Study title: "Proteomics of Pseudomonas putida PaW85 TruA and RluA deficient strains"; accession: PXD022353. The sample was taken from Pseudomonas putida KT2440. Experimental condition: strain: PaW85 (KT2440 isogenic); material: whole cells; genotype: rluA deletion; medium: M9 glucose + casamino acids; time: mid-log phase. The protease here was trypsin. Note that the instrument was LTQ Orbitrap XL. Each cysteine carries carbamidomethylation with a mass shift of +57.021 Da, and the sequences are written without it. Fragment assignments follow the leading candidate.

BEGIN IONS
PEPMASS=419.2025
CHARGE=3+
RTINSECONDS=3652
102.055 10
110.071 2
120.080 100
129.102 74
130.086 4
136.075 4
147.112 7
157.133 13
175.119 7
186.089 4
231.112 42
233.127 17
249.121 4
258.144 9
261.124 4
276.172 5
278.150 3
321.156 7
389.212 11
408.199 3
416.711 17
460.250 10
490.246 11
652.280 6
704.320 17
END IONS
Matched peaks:
a1+ 102.055
imm. F 120.080
y1-H2O+ 129.102
y1-NH3+ 130.086
y1+ 147.112
a2+ 249.121
y2-NH3+ 258.144
int(FK) 276.172
y3+ 389.212
y7-NH3++ 408.199
y7++ 416.711
y4+ 460.250
y8++ 490.246
y6+ 704.320
Assignment: EFFKDEANQK (confident)
Theoretical neutral mass: 1254.5881 Da | Matched intensity: 72% | Cleavages seen: 6 of 9 | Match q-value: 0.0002 | Taxon: Pseudomonas putida | Observed mass: 1254.586 Da | Residues the ladder does not order: E1-F2, D5-E6, N8-Q9